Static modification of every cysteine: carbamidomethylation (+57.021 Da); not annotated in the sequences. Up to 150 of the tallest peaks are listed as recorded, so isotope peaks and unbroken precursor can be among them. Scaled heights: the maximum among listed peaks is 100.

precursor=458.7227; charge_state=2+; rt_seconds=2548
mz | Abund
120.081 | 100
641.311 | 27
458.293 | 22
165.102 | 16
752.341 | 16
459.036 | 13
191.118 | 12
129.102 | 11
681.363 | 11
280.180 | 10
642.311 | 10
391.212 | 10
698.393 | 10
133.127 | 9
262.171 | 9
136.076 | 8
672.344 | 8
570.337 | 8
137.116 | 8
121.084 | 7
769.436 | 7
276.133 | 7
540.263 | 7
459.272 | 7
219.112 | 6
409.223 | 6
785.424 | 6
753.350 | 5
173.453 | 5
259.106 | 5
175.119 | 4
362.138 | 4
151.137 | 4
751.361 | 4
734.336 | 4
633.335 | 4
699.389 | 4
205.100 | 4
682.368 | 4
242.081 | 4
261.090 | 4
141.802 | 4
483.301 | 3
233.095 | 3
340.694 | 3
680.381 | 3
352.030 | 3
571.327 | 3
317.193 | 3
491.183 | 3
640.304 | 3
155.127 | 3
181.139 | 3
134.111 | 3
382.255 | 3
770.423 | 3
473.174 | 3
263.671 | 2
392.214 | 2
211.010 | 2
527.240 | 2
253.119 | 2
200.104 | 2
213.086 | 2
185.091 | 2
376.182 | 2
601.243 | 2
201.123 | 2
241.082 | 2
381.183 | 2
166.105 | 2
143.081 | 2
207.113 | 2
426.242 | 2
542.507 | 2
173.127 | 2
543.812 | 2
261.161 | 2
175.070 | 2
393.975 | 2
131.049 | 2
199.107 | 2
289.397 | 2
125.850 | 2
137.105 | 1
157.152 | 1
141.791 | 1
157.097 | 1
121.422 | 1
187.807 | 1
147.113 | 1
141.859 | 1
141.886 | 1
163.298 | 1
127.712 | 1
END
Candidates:
1. FQTMEEK(+4.03), 99%
Theoretical neutral mass: 915.4310 Da; Explained intensity: 48%; Backbone bonds with an ion: 5 of 6; From protein: Large ribosomal subunit protein uL3 (RPL3, P39023); Protein's organism: Homo sapiens
Fragment matches: immonium F 120.081 | immonium F 13C 121.084 | y1-H2O 133.127 | y1-NH3 134.111 | y1 151.137 | internal TM-CO 205.100 | internal TM 233.095 | b2-NH3 259.106 | internal ME 261.090 | y2-H2O 262.171 | b2 276.133 | y2 280.180 | internal TME 362.138 | y6-H2O(2+) 376.182 | y3-H2O 391.212 | y3-H2O 13C 392.214 | y3 409.223 | internal TMEE 491.183 | y4 540.263 | y5 641.311 | y5 13C 642.311 | y6-H2O 751.361 | y6-NH3 752.341 | y6-NH3 13C 753.350

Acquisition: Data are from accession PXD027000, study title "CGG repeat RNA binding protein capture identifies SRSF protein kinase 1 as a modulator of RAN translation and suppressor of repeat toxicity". The origin of the sample is Homo sapiens. The sample: strain: HEK293T; material: cells; extract: FLAG pull-down of PP7-tagged RNA. Proteins were subjected to digestion with trypsin. Peptides were fragmented with HCD and the spectra were recorded on Orbitrap Fusion.